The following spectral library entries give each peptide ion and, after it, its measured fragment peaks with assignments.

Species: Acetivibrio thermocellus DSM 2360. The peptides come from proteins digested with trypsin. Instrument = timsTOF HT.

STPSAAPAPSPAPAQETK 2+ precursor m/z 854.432
- 248.16 [7] (y2)
- 256.13 [4]
- 268.13 [9] (b3-H2O)
- 273.15 [8]
- 283.17 [4]
- 299.17 [8]
- 313.18 [5]
- 327.16 [23] (internal PSAA)
- 341.50 [3]
- 346.18 [5]
- 364.16 [3]
- 373.17 [11] (b4)
- 378.21 [5]
- 391.16 [4]
- 425.23 [10]
- 426.20 [12] (b5-H2O)
- 435.21 [4]
- 444.21 [5] (b5)
- 446.21 [4]
- 461.21 [4]
- 470.22 [4]
- 471.22 [3]
- 479.22 [58]
- 480.21 [3]
- 487.25 [17] (y4-H2O)
- 495.26 [9] (internal PSAAPA)
- 497.24 [70] (b6-H2O)
- 497.54 [4]
- 498.84 [3]
- 499.24 [5]
- 505.23 [4]
- 513.27 [10] (y10²⁺)
- 515.24 [100] (b6)
- 548.79 [4] (y11²⁺)
- 574.28 [6]
- 576.28 [4]
- 597.31 [5] (y12²⁺)
- 597.81 [8]
- 613.31 [4]
- 632.84 [17] (y13²⁺)
- 633.33 [19]
- 639.31 [4]
- 648.32 [3]
- 659.38 [3]
- 673.35 [15] (y6)
- 683.33 [42] (b8)
- 684.44 [4]
- 751.89 [3] (y16-NH3²⁺)
- 760.39 [78] (y16²⁺)
- 811.92 [5]
- 825.35 [5]
- 841.44 [3] (y8)
- 842.44 [5]
- 845.42 [6] (prec-H2O²⁺)
- 845.88 [7]
- 1025.53 [19] (y10)
- 1035.51 [7] (b12)
- 1066.50 [4]
- 1193.62 [67] (y12)
- 1196.22 [3]
- 1197.63 [8]
- 1264.60 [7]
- 1264.65 [14] (y13)
- 1267.27 [3]
Confidence in the match: 99%